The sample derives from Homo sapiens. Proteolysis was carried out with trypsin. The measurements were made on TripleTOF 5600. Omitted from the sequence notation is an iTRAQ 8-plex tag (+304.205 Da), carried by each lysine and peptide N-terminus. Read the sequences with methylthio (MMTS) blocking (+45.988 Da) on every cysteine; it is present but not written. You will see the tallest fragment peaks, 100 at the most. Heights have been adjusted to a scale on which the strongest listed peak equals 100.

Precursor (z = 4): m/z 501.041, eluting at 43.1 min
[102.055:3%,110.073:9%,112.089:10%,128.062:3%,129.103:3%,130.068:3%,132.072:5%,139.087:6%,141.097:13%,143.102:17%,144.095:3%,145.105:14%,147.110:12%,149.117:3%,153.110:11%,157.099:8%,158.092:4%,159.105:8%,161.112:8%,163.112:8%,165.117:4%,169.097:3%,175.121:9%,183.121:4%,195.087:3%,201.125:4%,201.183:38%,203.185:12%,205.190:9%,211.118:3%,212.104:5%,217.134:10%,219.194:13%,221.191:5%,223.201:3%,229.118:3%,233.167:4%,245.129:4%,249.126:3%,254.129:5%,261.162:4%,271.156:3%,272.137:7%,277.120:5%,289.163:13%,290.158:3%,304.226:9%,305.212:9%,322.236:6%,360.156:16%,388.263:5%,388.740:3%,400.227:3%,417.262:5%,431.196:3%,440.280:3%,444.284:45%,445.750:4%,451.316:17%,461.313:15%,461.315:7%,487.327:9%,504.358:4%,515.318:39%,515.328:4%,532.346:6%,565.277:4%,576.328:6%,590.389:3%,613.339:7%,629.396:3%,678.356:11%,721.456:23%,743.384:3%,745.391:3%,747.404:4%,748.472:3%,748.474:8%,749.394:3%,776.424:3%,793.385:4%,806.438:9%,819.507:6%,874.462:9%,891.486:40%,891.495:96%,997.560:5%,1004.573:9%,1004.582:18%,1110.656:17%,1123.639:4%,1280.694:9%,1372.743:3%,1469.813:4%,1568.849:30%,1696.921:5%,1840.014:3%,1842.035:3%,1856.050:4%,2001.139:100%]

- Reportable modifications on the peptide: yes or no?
  No, none to report.

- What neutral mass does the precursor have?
  That works out to 2000.135 Da: (m/z − 1.00728) × 4.

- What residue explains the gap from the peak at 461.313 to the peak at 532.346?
  The gap comes to 71.033. The residue that fits is alanine (A), residue mass 71.037.

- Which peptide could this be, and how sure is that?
  RAPFDLFENRK
Conf.: 99%

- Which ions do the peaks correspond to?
  102.055 Imm-E | 305.212 whole tag | 360.156 PFD internal | 388.740 b_4²⁺ | 451.316 y_1 | 461.313 b_1 | 504.358 a_2 | 515.328 b_2-NH3 | 532.346 b_2 | 576.328 b_7²⁺ | 590.389 y_2-NH3 | 613.339 y_7²⁺ | 629.396 b_3 | 678.356 y_8-NH3²⁺ | 721.456 y_3 | 874.462 b_5-NH3 | 891.495 b_5 | 997.560 y_5 | 1004.582 b_6 | 1110.656 y_6 | 1280.694 b_8 | 1372.743 y_8 | 1469.813 y_9 | 2001.139 precursor

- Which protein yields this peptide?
  Heat shock protein HSP 90-alpha (HSP90AA1, P07900), residues 346 to 356.

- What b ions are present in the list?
  b1, b2, b3, b4, b5, b6, b7 and b8.